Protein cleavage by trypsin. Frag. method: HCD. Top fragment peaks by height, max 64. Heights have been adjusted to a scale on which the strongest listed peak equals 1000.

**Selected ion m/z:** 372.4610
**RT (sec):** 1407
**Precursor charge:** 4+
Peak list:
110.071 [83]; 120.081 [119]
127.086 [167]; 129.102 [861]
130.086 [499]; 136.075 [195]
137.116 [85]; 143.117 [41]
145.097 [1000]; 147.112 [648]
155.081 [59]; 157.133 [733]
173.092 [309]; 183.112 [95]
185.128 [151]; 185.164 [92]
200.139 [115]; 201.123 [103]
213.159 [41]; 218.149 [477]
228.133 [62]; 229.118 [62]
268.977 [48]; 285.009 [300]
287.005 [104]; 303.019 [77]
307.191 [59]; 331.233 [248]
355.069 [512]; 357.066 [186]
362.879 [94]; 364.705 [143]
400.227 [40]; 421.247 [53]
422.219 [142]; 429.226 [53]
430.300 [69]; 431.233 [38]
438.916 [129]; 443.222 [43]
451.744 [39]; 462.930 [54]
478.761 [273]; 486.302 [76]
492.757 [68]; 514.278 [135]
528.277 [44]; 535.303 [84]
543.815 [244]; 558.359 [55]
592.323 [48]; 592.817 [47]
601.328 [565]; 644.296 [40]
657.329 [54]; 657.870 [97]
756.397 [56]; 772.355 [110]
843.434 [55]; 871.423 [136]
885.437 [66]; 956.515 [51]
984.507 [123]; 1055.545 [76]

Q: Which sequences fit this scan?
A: TALDDRKEGAVLAK 99%

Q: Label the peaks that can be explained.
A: y1-H2O (129.102); y1-NH3 (130.086); a2 (145.097); y1 (147.112); b2-H2O (155.081); AL-CO internal (157.133); b2 (173.092); AL internal (185.128); VL-CO internal (185.164); y2-H2O (200.139); y2-NH3 (201.123); VL internal (213.159); y2 (218.149); GAV internal (228.133); LD internal (229.118); y3 (331.233); y10+++ (362.879); DRK internal (400.227); y4 (430.300); y12+++ (438.916); y9++ (486.302); y10-NH3++ (535.303); y10++ (543.815); y6 (558.359); y11-H2O++ (592.323); y11-NH3++ (592.817); y11++ (601.328); y12++ (657.870)

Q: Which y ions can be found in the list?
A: y1, y2, y3, y4, y6, y9, y10, y11 and y12.

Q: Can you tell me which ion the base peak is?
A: The signal at m/z 145.097 corresponds to a2, namely the first 2 residues (TA), charge 1+, minus CO.